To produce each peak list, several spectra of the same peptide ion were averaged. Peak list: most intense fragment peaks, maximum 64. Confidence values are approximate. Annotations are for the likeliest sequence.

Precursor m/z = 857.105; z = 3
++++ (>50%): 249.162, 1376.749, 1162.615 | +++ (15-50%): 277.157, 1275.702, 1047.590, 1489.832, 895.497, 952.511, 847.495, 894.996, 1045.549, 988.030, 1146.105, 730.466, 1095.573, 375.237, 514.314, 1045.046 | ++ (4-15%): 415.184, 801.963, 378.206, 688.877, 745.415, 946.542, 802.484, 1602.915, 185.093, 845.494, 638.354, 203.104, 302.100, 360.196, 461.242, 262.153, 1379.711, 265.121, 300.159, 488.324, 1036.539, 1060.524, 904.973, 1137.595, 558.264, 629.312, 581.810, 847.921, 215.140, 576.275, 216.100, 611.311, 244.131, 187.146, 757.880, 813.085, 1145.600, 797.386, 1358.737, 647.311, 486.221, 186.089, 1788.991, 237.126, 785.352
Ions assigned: 262.153 [y2 +SR] | 375.237 [y3 +L] | 488.324 [y4 +I] | 730.466 [y6 +NK] | 845.494 [y7 +D] | 277.157 [b2 +LY] | 378.206 [b3 +T] | 360.196 [b3-H2O] | 461.242 [b4-H2O] | 576.275 [b5-NH3] | 647.311 [b6-NH3] | 1145.600 [b21-H2O++] | 249.162 [a2] | 300.159 [int. GEL] | 302.100 [int. DGE] | 415.184 [int. DGEL]
Top candidate: LYTTNADGELITI(diox)DTADNKILSR, 0.90
Mods: dioxidation on I13; Backbone bonds with an ion: 7 of 22; Protein: Uncharacterized protein YncE (yncE, P76116); Organism: Escherichia coli

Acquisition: The sample was prepared from Escherichia coli. Precursor fragmentation: HCD.